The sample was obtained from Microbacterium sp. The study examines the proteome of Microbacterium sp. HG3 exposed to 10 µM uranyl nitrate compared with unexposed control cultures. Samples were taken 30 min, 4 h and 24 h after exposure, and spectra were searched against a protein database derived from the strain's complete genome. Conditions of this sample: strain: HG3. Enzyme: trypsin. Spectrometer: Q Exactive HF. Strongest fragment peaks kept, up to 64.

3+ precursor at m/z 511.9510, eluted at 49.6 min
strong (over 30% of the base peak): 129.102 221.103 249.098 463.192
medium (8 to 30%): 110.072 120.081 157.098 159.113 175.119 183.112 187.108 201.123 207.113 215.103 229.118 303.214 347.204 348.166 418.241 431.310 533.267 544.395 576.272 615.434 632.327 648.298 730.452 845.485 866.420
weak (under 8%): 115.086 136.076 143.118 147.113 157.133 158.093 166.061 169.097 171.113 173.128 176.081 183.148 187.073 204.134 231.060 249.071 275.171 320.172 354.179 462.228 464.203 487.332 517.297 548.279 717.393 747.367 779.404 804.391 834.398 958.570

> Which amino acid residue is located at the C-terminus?
Lysine, symbol K.

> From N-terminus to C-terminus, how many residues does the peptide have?
13 residues in total.

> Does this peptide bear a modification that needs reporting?
Yes: cyclisation to pyroglutamate on the N-terminus.

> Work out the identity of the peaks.
- y1 +K, 147.11
- y2 +R, 303.21
- y3 +K, 431.31
- y4 +L, 544.40
- y5 +A, 615.43
- y6 +D, 730.45
- y7 +D, 845.49
- y8 +I, 958.57
- b2 +[Gln->pyro-Glu]-QH, 249.10
- b3 +V, 348.17
- b4 +D, 463.19
- b5 +L, 576.27
- b7 +ID, 804.39
- y1-18, 129.10
- a2, 221.10
- a3, 320.17
- int(DA), 187.07
- int(VD-28), 187.11
- int(DL-28), 201.12
- int(VD), 215.10
- int(DL), 229.12
- int(DD), 231.06
- immonium H, 110.07

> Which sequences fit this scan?
- [Gln->pyro-Glu]-QHVDLIDDALKRK, 99%

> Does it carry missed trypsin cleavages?
2, after K11 and R12.

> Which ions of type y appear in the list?
y1, y2, y3, y4, y5, y6, y7 and y8.

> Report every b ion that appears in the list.
b2, b3, b4, b5 and b7.